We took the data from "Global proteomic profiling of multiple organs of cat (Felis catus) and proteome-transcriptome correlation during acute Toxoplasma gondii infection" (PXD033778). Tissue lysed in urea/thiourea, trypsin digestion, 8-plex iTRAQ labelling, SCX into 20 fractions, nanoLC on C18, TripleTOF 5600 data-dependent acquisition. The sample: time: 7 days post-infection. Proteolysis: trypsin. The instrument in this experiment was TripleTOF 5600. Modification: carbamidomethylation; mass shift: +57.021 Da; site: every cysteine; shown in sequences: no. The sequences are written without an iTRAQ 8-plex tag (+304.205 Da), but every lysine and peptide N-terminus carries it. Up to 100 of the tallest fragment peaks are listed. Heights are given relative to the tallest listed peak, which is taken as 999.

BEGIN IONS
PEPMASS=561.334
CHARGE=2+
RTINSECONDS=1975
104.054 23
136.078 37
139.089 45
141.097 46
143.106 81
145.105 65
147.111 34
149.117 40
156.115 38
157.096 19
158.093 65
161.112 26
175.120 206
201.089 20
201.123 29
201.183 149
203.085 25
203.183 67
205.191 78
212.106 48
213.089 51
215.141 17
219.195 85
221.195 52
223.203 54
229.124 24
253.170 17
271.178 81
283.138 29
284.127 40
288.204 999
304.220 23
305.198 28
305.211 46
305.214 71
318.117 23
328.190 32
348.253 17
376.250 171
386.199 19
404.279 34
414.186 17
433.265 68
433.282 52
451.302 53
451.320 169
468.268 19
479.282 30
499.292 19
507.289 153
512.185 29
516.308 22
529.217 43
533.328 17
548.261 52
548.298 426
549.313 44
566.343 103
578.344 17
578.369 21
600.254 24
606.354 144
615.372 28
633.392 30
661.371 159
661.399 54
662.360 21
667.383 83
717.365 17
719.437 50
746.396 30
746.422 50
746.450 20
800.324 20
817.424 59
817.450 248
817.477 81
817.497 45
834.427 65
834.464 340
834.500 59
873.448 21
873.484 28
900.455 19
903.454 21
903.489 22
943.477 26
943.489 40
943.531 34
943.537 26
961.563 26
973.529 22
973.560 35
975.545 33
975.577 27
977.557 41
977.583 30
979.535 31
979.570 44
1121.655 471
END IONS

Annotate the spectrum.
104.05 imm. M; 158.09 y1-NH3; 175.12 y1; 271.18 y2-NH3; 288.20 y2; 305.21 whole tag; 348.25 a1; 376.25 b1; 386.20 y3-NH3; 499.29 y4-NH3; 507.29 b2; 516.31 y4; 578.37 a3; 606.35 b3; 615.37 y5; 719.44 b4; 746.42 y6; 834.46 b5; 1121.66 precursor

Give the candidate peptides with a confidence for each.
AMVLDLR 99%